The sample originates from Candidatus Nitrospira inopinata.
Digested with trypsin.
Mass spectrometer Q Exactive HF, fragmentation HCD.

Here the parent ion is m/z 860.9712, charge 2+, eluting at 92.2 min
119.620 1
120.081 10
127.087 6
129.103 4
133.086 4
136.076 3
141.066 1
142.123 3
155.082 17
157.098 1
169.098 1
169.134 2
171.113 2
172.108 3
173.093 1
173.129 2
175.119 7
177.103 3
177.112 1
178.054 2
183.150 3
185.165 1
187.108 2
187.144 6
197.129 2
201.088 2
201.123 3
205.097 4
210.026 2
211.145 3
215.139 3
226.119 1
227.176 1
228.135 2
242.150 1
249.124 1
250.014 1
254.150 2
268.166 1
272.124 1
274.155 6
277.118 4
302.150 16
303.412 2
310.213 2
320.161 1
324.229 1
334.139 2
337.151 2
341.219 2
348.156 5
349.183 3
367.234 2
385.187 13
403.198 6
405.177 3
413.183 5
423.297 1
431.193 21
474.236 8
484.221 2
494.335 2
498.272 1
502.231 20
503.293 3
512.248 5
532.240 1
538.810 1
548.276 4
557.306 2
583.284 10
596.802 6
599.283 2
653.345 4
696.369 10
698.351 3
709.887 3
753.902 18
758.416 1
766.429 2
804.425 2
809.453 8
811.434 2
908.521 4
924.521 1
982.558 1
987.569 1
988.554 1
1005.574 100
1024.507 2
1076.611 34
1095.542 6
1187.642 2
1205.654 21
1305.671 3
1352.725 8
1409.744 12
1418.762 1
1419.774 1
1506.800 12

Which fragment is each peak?
175.119: y1, 349.183: y3, 512.248: y4, 583.284: y5, 696.369: y6, 809.453: y7, 908.521: y8, 1005.574: y9, 503.293: y9^2, 1076.611: y10, 538.810: y10^2, 1205.654: y11, 1352.725: y12, 1409.744: y13, 1506.800: y14, 753.902: y14^2, 804.425: y15^2, 215.139: b2, 987.569: y9-H2O, 988.554: y9-NH3, 1187.642: y11-H2O, 197.129: b2-H2O, 498.272: b5-H2O, 698.351: b7-H2O, 187.144: a2, 127.087: int. PG-CO, 155.082: int. PG, 169.098: int. AP, 173.093: int. EA-CO, 177.103: int. GF-CO, 201.088: int. EA, 205.097: int. GF, 227.176: int. LL, 249.124: int. FE-CO, 268.166: int. APV, 277.118: int. FE, 302.150: int. PGF, 310.213: int. PVL, 334.139: int. GFE, 348.156: int. FEA, 403.198: int. TPGF, 405.177: int. GFEA, 423.297: int. PVLL, 431.193: int. PGFE, 494.335: int. PVLLA, 502.231: int. PGFEA, 599.283: int. PGFEAP, 120.081: imm. F, 136.076: imm. Y

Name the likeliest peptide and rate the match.
#1 ITPGFEAPVLLAYSSR | very strong

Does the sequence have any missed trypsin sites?
None present.